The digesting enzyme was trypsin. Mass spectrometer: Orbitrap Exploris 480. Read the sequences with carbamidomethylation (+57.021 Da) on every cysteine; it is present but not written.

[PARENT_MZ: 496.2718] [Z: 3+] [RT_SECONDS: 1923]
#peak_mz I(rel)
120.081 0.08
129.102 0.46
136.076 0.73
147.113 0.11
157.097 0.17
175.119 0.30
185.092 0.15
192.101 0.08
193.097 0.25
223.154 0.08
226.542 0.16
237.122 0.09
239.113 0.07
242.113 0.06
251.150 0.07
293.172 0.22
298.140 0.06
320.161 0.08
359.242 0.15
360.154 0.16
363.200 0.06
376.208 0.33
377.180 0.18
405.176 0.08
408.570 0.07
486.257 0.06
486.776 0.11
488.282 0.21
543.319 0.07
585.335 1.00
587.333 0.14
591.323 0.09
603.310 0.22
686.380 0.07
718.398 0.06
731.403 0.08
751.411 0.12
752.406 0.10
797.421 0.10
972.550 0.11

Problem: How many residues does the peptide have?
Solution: It contains 13 residues.

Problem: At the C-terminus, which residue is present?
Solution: R = arginine.

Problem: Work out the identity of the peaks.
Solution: 136.076 = immonium Y | 175.119 = y1 | 237.122 = a2 | 359.242 = y3 | 486.257 = int IKDE | 486.776 = y9 2+ | 488.282 = y4 | 543.319 = y10 2+ | 603.310 = y5 | 731.403 = y6 | 972.550 = y9

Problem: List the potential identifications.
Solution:
1. YTHIAGIKDEIAR: 99%

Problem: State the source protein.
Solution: Uncharacterized protein (Ferpe_0003, H9U9H3), residues 247 to 259.

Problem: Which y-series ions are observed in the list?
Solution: y1, y3, y4, y5, y6, y9 and y10.

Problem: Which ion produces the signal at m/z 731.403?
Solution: m/z 731.403 corresponds to y6, i.e. the last 6 residues (KDEIAR), charge 1+.